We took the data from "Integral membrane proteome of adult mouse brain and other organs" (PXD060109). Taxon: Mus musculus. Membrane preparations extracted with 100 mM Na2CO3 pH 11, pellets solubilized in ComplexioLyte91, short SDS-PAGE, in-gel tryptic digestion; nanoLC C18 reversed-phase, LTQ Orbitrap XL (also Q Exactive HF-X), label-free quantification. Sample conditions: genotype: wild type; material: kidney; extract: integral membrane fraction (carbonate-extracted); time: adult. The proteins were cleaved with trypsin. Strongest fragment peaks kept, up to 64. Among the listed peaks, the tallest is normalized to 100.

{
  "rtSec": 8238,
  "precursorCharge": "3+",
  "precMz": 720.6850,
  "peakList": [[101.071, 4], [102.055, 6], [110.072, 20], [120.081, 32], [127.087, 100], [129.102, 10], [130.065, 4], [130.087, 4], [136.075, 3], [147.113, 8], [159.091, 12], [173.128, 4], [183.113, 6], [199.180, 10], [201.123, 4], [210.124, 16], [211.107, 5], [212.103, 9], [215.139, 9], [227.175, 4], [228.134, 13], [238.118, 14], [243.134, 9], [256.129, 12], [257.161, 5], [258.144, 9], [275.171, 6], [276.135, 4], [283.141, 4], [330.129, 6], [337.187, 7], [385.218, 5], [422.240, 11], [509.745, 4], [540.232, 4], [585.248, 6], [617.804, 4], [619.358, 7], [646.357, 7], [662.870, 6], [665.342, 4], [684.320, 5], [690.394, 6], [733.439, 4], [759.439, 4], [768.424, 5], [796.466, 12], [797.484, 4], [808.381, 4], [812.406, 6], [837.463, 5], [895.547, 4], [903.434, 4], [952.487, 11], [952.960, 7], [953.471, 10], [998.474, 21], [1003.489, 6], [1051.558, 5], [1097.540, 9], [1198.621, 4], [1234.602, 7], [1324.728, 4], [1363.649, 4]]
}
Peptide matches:
  [Carbamidomethyl]-PTVDDVLEHVGEFGWFQK | high
Modifications: carbamidomethylation on the N-terminus
Chemical formula: C100H142N24O30
Mass error: +0.4 ppm
Intensity explained: 70%
Bonds covered: 14 of 17
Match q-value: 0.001
Protein: Solute carrier family 22 member 1 (Slc22a1, O08966)
Species: Mus musculus
Identified fragments:
101.07 → Imm-Q
102.06 → Imm-E
110.07 → Imm-H
120.08 → Imm-F
127.09 → a1
129.10 → y1-H2O
130.09 → y1-NH3
147.11 → y1
159.09 → Imm-W
173.13 → int. TV-CO
183.11 → int. TV-H2O
201.12 → int. TV
215.14 → int. LE-CO
228.13 → a2
238.12 → b2-H2O
243.13 → int. LE
256.13 → b2
257.16 → y2-H2O
258.14 → y2-NH3
275.17 → y2
276.14 → int. FQ
330.13 → int. VDD
337.19 → b3-H2O
422.24 → y3
585.25 → b5
617.80 → y10²⁺
665.34 → y5
684.32 → b6
812.41 → y6
903.43 → y15²⁺
952.96 → y16²⁺
998.47 → y8
1003.49 → y17²⁺
1097.54 → y9
1234.60 → y10
1363.65 → y11